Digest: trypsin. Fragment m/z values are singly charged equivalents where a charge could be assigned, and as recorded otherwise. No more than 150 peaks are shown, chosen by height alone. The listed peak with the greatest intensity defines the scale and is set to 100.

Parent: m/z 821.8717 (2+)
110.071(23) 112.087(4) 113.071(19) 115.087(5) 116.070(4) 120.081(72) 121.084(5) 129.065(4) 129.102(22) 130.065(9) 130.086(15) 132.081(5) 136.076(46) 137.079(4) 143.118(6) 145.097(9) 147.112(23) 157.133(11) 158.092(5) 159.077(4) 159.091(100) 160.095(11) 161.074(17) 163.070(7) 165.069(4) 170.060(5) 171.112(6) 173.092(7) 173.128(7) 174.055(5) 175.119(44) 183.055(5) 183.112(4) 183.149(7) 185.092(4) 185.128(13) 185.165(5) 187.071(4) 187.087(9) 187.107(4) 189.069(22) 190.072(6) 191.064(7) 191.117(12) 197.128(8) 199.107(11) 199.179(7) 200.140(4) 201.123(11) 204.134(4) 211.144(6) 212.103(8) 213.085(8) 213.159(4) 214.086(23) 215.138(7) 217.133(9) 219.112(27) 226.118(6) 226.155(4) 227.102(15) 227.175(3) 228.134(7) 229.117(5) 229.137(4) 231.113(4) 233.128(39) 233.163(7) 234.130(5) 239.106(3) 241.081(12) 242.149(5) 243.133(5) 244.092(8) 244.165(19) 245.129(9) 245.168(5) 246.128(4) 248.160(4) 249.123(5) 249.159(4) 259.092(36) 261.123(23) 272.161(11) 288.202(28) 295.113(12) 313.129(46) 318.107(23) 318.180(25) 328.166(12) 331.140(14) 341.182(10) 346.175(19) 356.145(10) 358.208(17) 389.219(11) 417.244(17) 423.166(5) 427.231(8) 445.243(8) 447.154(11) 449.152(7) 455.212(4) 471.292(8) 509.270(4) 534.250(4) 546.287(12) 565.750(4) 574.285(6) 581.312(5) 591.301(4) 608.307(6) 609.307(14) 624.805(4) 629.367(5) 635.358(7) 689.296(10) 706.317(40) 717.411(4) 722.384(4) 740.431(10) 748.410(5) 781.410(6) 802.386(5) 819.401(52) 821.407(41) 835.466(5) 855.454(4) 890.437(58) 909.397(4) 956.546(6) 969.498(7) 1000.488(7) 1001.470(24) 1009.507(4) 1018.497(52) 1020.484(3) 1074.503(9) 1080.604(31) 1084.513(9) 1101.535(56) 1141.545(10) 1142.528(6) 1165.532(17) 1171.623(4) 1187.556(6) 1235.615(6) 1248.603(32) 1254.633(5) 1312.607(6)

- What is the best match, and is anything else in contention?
  #1 GSWFM[Oxidation]QALC[Carbamidomethyl]EELR - 99%

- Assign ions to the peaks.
  m/z 112.087: Imm-R-NH3
m/z 120.081: Imm-F
m/z 121.084: Imm-F 13C
m/z 158.092: y1-NH3
m/z 159.091: Imm-W
m/z 160.095: Imm-W 13C
m/z 175.119: y1
m/z 288.202: y2
m/z 313.129: b3-H2O
m/z 331.140: b3
m/z 417.244: y3
m/z 423.166: FM[Oxidation]Q internal
m/z 546.287: y4
m/z 689.296: y5-NH3
m/z 706.317: y5
m/z 819.401: y6
m/z 890.437: y7
m/z 1000.488: y8-H2O
m/z 1001.470: y8-NH3
m/z 1018.497: y8
m/z 1101.535: y9-CH4SO
m/z 1165.532: y9
m/z 1248.603: y10-CH4SO
m/z 1312.607: y10

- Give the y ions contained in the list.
  y1, y2, y3, y4, y5, y6, y7, y8, y9 and y10.

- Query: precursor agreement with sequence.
  Using the theoretical m/z of 821.8713, one obtains an error of +0.5 ppm.

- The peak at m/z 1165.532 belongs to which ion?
  Ion y9 is the peak at m/z 1165.532: the last 9 residues (MQALCEELR), charge 1+.

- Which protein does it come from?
  Caspase-1 (P89116, Spodoptera frugiperda), residues 229 to 241 (other genes whose proteins hold it: 3).